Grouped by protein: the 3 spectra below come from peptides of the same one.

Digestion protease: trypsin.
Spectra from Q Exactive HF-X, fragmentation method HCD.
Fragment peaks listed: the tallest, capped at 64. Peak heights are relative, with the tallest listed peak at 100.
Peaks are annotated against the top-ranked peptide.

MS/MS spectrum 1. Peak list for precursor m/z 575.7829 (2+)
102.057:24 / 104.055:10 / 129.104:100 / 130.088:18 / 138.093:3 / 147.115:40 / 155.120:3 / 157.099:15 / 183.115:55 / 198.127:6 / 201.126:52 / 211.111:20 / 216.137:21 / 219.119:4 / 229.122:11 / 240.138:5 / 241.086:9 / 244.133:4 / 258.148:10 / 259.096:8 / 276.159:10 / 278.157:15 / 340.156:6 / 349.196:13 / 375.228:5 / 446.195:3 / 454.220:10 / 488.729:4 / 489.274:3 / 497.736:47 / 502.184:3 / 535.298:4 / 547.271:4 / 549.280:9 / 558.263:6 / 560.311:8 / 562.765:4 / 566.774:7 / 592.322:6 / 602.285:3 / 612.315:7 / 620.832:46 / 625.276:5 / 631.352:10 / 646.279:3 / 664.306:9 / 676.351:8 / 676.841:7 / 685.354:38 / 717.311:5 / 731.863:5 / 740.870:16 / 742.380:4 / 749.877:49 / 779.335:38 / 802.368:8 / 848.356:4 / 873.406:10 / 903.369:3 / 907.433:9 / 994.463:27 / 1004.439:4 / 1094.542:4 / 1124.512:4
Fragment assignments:
y1 147.115
y2 278.157
y3 349.196
y5 549.280
y6 664.306
y7 779.335
y8 907.433
y8^2 454.220
y9 994.463
y9^2 497.736
y10^2 547.271
b2 157.099
b3 244.133
b6 602.285
b8 802.368
b9 873.406
y1-17 130.088
y9-18^2 488.729
a2 129.104
a3 216.137
prec-18^2 566.774
internal SKDD 446.195
immonium E 102.057
immonium M 104.055
Top candidate: GVSKDDAEAMK
Certainty: 99%

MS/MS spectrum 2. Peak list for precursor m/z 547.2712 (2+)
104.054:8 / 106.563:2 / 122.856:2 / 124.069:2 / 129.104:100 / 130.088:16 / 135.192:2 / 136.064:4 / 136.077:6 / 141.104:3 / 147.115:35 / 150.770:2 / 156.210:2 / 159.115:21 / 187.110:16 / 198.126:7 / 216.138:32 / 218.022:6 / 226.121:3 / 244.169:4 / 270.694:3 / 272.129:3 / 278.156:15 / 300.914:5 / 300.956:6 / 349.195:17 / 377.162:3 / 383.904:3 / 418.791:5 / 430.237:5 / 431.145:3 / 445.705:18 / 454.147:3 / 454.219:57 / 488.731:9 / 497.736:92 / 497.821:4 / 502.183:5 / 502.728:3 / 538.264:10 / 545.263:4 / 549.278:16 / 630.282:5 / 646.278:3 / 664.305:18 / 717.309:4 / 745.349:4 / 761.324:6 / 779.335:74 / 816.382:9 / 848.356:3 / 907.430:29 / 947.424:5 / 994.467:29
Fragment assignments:
y1 147.115
y2 278.156
y3 349.195
y5 549.278
y6 664.305
y7 779.335
y8 907.430
y8^2 454.219
y9 994.467
y9^2 497.736
b2 187.110
b4 430.237
b5 545.263
b7 745.349
b8 816.382
b9 947.424
y1-18 129.104
y1-17 130.088
y7-18 761.324
y8-17^2 445.705
y9-18^2 488.731
a2 159.115
prec-18^2 538.264
internal SK-18 198.126
internal SK 216.138
internal AEA 272.129
internal DDAE 431.145
immonium M 104.054
Top candidate: VSKDDAEAMK
Certainty: 99%

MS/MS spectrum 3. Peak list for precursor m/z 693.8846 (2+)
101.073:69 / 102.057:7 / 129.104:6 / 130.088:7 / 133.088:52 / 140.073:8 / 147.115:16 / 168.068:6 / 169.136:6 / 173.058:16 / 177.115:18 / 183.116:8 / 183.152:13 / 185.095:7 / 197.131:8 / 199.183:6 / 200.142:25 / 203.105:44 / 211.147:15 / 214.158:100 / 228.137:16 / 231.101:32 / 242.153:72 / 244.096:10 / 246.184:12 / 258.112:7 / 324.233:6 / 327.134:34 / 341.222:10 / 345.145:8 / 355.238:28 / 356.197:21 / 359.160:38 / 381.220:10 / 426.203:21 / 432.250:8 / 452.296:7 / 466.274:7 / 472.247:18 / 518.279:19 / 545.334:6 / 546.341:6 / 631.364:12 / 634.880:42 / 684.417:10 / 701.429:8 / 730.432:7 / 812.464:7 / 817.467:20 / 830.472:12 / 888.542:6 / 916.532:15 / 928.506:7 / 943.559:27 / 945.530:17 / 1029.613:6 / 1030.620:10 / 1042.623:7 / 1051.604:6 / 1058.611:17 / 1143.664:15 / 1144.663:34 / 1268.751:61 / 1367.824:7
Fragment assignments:
y1 147.115
y2 246.184
y6 701.429
y7 830.472
y8 943.559
y9 1042.623
b1 173.058
b2 244.096
b3 345.145
y1-18 129.104
y1-17 130.088
y7-18 812.464
b3-18 327.134
b4-18 426.203
immonium E 102.057
Top candidate: (+43.01)-EATVLELNDLVK
Certainty: 85%

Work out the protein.
Large ribosomal subunit protein bL12 (rplL, A0A2R7ZU75, Carnobacterium divergens).

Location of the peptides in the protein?
EATVLELNDLVK (14-25), GVSKDDAEAMK (98-108), VSKDDAEAMK (99-108).

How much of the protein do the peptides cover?
That is 23 of 121 residues, so 19%.